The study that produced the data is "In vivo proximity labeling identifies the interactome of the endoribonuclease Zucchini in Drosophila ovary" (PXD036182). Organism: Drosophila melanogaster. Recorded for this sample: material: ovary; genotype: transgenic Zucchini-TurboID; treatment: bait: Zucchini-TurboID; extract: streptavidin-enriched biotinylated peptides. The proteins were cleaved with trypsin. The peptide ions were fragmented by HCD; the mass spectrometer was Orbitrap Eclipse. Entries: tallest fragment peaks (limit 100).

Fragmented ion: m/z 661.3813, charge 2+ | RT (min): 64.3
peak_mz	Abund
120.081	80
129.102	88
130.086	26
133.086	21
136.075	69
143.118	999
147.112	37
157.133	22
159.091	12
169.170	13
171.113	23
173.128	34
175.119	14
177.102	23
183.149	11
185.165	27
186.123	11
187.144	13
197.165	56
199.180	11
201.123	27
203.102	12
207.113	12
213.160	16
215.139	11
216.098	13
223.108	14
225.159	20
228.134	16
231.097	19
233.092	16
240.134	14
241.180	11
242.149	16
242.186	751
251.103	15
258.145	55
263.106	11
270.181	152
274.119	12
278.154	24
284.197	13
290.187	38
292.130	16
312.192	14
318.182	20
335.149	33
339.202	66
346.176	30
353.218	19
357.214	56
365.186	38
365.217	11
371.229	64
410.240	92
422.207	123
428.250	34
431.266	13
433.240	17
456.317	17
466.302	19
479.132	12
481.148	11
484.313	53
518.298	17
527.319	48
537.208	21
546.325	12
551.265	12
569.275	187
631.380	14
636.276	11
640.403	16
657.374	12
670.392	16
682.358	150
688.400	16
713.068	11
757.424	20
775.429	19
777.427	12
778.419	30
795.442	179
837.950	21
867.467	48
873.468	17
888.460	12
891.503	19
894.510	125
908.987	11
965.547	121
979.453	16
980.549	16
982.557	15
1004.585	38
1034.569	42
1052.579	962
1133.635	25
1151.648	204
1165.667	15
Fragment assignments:
  147.11 y1
  278.15 y2
  365.19 y3
  422.21 y4
  569.28 y5
  682.36 y6
  795.44 y7
  894.51 y8
  965.55 y9
  1052.58 y10
  1151.65 y11
  171.11 b1
  270.18 b2
  357.21 b3
  428.25 b4
  527.32 b5
  640.40 b6
  129.10 y1-18
  130.09 y1-17
  551.27 y5-18
  777.43 y7-18
  778.42 y7-17
  1034.57 y10-18
  1133.64 y11-18
  339.20 b3-18
  410.24 b4-18
  143.12 a1
  242.19 a2
  185.17 int VL-28
  213.16 int VL
  240.13 int VSA-18
  258.15 int VSA
  274.12 int FGS-18
  284.20 int AVL
  292.13 int FGS
  318.18 int LFG
  371.23 int SAVL
  431.27 int LLFG
  120.08 immonium F
Top candidate: (cam)-IVSAVLLFGSMK
Confidence: moderate
Neutral mass: 1320.748 Da